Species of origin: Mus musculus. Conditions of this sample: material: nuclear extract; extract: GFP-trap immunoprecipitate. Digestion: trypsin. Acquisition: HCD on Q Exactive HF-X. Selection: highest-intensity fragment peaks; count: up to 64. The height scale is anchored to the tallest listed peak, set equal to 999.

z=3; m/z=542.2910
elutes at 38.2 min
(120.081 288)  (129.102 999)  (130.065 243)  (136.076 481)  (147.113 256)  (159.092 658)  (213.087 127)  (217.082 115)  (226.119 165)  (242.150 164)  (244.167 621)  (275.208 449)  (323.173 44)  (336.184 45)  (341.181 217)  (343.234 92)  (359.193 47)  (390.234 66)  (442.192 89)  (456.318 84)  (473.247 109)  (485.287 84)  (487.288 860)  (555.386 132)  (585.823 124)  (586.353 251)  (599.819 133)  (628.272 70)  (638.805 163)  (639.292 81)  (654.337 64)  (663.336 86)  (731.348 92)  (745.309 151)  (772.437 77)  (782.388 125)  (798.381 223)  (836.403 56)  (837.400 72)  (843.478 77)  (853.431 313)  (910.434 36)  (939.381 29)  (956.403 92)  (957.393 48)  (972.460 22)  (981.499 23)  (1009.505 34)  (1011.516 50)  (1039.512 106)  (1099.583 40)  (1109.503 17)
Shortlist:
  LQFHAGQAWVPDKK (99%)
Molecular formula: C76H113N21O19 | Mass error: -0.6 ppm | Cleavages seen: 10 of 13 | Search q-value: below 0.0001 | Source protein: Developmental pluripotency-associated protein 4 (Dppa4, Q8CCG4)
Peaks accounted for: 129.102 y1-18, 487.288 y4, 159.092 imm. W, 275.208 y2, 853.431 b8, 120.081 imm. F, 147.113 y1, 586.353 y5, 341.181 int(PDK), 242.150 b2, 213.087 int(PD), 782.388 b7, 1039.512 b9, 772.437 y6, 843.478 y7, 390.234 y3, 654.337 b6, 836.403 b8-17, 1011.516 a9, 1099.583 y10